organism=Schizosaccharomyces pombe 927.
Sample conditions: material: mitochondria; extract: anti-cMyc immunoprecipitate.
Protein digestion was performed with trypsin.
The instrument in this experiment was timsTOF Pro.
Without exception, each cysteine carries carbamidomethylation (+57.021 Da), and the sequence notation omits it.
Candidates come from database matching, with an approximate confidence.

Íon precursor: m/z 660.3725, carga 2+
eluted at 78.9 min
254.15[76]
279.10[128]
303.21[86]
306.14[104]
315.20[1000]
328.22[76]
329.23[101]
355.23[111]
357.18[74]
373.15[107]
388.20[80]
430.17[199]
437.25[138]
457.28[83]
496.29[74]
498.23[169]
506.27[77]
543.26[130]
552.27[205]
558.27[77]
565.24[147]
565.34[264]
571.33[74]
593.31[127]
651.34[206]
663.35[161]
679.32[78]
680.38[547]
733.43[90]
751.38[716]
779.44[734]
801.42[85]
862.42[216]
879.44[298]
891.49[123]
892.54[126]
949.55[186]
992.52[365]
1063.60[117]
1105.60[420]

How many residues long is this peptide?
Length: 12 residues.

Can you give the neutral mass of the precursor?
1318.730 Da [(m/z − 1.00728) × 2].

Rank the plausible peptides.
TILLQSAFMPAK
Estimated probability: 99%
Also possible: nothing close

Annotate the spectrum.
SAF internal	306.14
y3	315.20
b3	328.22
LLQ internal	355.23
y5	593.31
y7	751.38
y8-NH3	862.42
y8	879.44
y9	992.52
y10	1105.60

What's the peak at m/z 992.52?
The peak at m/z 992.52 belongs to y9, i.e. the last 9 residues (LQSAFMPAK), charge 1+.

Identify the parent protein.
Decaprenyl-diphosphate synthase subunit 2 (dlp1, O13851), residues 200 to 211.